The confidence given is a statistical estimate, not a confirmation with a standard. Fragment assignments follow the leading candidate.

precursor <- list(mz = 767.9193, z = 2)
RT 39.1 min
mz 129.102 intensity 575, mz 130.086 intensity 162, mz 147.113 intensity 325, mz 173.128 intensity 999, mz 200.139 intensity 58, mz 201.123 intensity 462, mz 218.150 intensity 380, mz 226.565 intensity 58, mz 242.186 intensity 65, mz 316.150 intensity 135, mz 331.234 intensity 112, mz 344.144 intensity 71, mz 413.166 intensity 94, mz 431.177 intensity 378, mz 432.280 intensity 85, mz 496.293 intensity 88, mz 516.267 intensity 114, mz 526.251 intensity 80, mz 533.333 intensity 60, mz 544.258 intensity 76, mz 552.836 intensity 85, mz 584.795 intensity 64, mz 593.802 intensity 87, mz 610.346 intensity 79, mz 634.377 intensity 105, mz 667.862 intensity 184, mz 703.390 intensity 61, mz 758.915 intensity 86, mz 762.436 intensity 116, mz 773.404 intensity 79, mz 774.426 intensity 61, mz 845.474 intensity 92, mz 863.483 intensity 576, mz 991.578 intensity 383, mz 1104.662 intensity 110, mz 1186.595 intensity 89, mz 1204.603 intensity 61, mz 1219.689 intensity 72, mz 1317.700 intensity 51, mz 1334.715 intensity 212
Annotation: 147.113 [y(1) +K], 218.150 [y(2) +A], 331.234 [y(3) +L], 432.280 [y(4) +T], 533.333 [y(5) +T], 634.377 [y(6) +T], 762.436 [y(7) +Q], 863.483 [y(8) +T], 991.578 [y(9) +K], 496.293 [y(9)++], 1104.662 [y(10) +L], 552.836 [y(10)++], 1219.689 [y(11) +D], 610.346 [y(11)++], 1334.715 [y(12) +D], 667.862 [y(12)++], 201.123 [b(2) +SI], 316.150 [b(3) +D], 431.177 [b(4) +D], 544.258 [b(5) +L], 773.404 [b(7) +KT], 1204.603 [b(11)], 1317.700 [b(12) +L], 129.102 [y(1)-H2O], 130.086 [y(1)-NH3], 200.139 [y(2)-H2O], 845.474 [y(8)-H2O], 413.166 [b(4)-H2O], 526.251 [b(5)-H2O], 1186.595 [b(11)-H2O], 593.802 [b(11)-H2O++], 173.128 [a(2)], 516.267 [a(5)], 758.915 [precursor-H2O++], 242.186 [int(LK)], 344.144 [int(IDD)]
Interpretation: SIDDLKTQTTTLAK (confident, 99%)
Mods: none
Elemental formula: C65H115N17O25
Calculated monoisotopic mass: 1533.8250 Da
Protein: S-layer protein (Ferpe_0956, H9UC23)
Position in protein: 646-659
Organism: Fervidobacterium pennivorans
Measured neutral mass: 1533.824 Da
Order taken from the database: S1-I2

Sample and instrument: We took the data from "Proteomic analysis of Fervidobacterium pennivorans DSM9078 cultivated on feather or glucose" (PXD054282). Sampled organism(s): Fervidobacterium pennivorans DSM 9078. Sample details: strain: DSM 9078; genome: CP003260. Peptides were produced with trypsin as the protease. MS/MS acquired on Orbitrap Exploris 480.